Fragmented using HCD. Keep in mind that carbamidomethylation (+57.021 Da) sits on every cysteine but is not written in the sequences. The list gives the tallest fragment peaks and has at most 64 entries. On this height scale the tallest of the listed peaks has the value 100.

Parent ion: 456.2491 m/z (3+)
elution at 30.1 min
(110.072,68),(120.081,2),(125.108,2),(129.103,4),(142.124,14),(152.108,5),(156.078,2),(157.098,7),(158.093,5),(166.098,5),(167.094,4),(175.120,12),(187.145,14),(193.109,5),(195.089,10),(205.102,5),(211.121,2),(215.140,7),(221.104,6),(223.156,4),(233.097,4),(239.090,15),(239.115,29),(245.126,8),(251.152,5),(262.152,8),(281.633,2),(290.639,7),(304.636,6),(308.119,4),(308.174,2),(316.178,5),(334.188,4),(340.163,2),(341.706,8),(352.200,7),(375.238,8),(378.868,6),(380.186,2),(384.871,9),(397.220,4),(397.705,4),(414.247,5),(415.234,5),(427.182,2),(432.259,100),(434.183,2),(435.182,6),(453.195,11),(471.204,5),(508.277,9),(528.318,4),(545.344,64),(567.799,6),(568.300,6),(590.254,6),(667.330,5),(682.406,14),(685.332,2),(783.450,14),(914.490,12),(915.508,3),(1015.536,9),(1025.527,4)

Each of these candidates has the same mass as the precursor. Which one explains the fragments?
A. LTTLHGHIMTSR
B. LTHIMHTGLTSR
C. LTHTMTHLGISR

Option: C; peptide: LTHTMTHLGISR. Totals of matched b and y ions: 3 for A, 6 for B and 14 for C.

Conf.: confident
Annotated peaks: y4 at 432.259, immonium H at 110.072, y5 at 545.344, internal TH at 239.115, a2 at 187.145, y7 at 783.450, y6 at 682.406, y8 at 914.490, y1 at 175.120, y9 at 1015.536, y9^2 at 508.277, y10^3 at 384.871, y2-NH3 at 245.126, y3 at 375.238, y6^2 at 341.706, y2 at 262.152, b2 at 215.140, b3 at 352.200, y10-H2O^2 isotope at 568.300, internal TH-H2O at 221.104, y10-H2O^2 at 567.799, internal THTM at 471.204, internal TM-CO at 205.102, b6-H2O at 667.330, internal HL at 251.152, y1-NH3 at 158.093, y4-NH3 at 415.234, y4-H2O at 414.247, internal TM at 233.097, internal HL-CO at 223.156, b3-H2O at 334.188, y5-NH3 at 528.318, internal THT at 340.163, b6 at 685.332, internal HLG at 308.174, internal TH-CO at 211.121